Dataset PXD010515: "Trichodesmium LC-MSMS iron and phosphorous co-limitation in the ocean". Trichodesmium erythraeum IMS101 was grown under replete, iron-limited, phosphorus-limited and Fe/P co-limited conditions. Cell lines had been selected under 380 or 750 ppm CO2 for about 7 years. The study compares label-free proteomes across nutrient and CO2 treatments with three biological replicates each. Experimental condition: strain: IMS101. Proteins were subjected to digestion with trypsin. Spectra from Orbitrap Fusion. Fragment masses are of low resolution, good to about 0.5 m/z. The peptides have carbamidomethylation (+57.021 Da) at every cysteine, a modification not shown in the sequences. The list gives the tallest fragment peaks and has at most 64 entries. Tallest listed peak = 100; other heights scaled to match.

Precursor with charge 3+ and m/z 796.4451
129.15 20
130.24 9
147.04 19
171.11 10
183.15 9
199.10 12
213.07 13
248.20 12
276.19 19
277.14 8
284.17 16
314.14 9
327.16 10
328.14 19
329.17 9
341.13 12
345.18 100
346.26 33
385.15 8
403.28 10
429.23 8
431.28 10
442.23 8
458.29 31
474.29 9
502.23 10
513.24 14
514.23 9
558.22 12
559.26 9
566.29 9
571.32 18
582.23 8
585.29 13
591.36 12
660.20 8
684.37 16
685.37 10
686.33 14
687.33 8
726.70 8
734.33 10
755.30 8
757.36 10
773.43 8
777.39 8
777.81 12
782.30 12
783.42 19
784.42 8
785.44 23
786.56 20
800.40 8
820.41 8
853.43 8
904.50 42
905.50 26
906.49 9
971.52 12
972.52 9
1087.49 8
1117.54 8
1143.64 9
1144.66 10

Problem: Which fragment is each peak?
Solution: 147.04 -> y1 +K, 248.20 -> y2 +T, 345.18 -> y3 +P, 458.29 -> y4 +I, 571.32 -> y5 +I, 684.37 -> y6 +I, 785.44 -> y7 +T, 971.52 -> y9 +SV, 1143.64 -> y11 +GD, 171.11 -> b2 +LG, 284.17 -> b3 +I, 431.28 -> b4 +F, 757.36 -> b7 +KPT, 904.50 -> b8 +F, 327.16 -> y3-H2O, 328.14 -> y3-NH3, 403.28 -> a4, 905.50 -> b8+i, 972.52 -> y9+i

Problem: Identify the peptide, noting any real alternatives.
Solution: LGIFKPTFPDQGDSVTIIIPTK
Assignment confidence: near certain

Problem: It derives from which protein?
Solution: Glycosyl transferase, group 1 (Tery_1360, Q116A2), residues 1242 to 1263.

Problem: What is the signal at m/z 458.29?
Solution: The peak at m/z 458.29 belongs to y4, i.e. the last 4 residues (IPTK), charge 1+.

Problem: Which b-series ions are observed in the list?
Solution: b2, b3, b4, b7 and b8.

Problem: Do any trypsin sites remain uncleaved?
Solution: Missed sites: 0.